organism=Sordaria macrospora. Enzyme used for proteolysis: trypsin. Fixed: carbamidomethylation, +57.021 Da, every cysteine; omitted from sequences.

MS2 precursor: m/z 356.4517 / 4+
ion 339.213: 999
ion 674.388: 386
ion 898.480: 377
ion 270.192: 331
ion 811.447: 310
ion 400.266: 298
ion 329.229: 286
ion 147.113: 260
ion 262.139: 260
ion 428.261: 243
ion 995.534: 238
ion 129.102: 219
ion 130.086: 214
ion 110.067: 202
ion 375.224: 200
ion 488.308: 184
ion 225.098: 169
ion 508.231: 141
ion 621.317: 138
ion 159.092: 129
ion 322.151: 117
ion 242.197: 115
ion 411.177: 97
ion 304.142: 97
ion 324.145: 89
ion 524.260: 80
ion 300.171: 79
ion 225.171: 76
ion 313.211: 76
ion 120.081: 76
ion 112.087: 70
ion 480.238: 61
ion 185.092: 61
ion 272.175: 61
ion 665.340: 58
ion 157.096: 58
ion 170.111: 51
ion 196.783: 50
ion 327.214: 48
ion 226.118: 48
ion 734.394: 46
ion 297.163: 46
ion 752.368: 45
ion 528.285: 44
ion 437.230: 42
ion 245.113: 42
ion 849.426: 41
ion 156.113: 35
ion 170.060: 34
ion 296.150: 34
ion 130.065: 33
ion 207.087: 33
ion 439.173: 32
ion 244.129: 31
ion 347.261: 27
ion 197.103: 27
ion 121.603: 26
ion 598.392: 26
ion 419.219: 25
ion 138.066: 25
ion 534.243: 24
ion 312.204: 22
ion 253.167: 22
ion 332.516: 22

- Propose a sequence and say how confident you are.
  RLSAPSHWLLDK - very high

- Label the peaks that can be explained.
  y1: 147.113
y2: 262.139
y3: 375.224
y4: 488.308
y5: 674.388
y6: 811.447
y7: 898.480
y8: 995.534
y8+++: 332.516
b2: 270.192
b4: 428.261
y1-H2O: 129.102
y1-NH3: 130.086
y2-H2O: 244.129
y2-NH3: 245.113
b2-NH3: 253.167
b3-H2O: 339.213
b3-H2O++: 170.111
a2: 242.197
a3: 329.229
a4: 400.266
int. PS-CO: 157.096
int. PS: 185.092
int. SH-CO: 197.103
int. SH-H2O: 207.087
int. SH: 225.098
int. WL-CO: 272.175
int. HW-CO: 296.150
int. WL: 300.171
int. PSH-H2O: 304.142
int. PSH: 322.151
int. HW: 324.145
int. SHW: 411.177
int. HWL: 437.230
int. PSHW: 508.231
int. SHWL: 524.260
int. WLLD: 528.285
int. PSHWL: 621.317
int. PSHWLL: 734.394
imm R-NH3: 112.087
imm W: 159.092

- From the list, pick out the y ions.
  y1, y2, y3, y4, y5, y6, y7 and y8.